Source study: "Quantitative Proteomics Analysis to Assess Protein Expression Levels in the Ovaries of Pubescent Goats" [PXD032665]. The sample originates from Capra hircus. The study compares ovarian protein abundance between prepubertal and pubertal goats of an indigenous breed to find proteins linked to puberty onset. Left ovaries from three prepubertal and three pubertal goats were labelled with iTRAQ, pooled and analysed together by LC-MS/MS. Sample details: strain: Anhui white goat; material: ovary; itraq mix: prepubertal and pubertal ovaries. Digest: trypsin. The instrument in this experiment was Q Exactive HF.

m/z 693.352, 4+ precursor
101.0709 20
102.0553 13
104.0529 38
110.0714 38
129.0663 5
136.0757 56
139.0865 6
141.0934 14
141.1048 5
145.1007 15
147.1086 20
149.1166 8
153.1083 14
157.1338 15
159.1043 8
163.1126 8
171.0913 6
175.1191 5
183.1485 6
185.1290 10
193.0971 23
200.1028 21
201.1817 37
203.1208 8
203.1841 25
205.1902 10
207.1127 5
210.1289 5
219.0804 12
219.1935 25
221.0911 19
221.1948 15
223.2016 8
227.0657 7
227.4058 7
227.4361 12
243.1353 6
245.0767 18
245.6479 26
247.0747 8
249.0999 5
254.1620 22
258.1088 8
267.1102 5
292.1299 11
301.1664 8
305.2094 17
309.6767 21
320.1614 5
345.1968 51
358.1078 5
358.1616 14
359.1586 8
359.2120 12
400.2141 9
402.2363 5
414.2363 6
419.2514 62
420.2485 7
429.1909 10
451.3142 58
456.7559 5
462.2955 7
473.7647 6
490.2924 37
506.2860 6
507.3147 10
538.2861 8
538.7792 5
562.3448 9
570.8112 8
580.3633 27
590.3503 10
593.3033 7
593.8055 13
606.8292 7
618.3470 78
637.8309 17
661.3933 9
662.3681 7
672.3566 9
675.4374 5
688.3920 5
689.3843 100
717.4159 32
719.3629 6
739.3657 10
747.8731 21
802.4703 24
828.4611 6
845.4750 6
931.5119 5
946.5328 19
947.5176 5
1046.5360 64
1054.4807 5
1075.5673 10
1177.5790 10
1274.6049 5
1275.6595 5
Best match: (itraq8)-NAQAIEDMVGYAQETQHEK(itraq8) (prob. 0.99)
PTMs: an iTRAQ 8-plex tag on the N-terminus and an iTRAQ 8-plex tag on K19
Molecular formula: C104[13C]14H188N32[15N]2O40S
Monoisotopic mass: 2769.3853 Da
Explained intensity: 66%
Residues the ladder does not order: A12-Q13
Peaks accounted for: y1 at 451.3142, y2 at 580.3633, y3 at 717.4159, y3++ at 359.2120, y4 at 845.4750, y5 at 946.5328, y5++ at 473.7647, y6 at 1075.5673, y6++ at 538.2861, y8++ at 637.8309, y9++ at 719.3629, y10++ at 747.8731, b1 at 419.2514, b2 at 490.2924, b3 at 618.3470, b4 at 689.3843, b5 at 802.4703, b6 at 931.5119, b7 at 1046.5360, b8 at 1177.5790, y2-H2O at 562.3448, y4-H2O++ at 414.2363, y7-H2O++ at 593.3033, y7-NH3++ at 593.8055, y10-NH3++ at 739.3657, b4-NH3 at 672.3566, a2 at 462.2955, a3 at 590.3503, a4 at 661.3933, internal-AI-CO at 157.1338, internal-AI at 185.1290, internal-GY-CO at 193.0971, internal-AQ at 200.1028, internal-DM-CO at 219.0804, internal-GY at 221.0911, internal-ED-H2O at 227.0657, internal-IE at 243.1353, internal-ED at 245.0767, internal-DM at 247.0747, internal-QE at 258.1088, internal-HE at 267.1102, internal-GYA at 292.1299, internal-VGY at 320.1614, internal-IED at 358.1616, imm. Q at 101.0709, imm. E at 102.0553, imm. M at 104.0529, imm. H at 110.0714, imm. Y at 136.0757, whole tag at 305.2094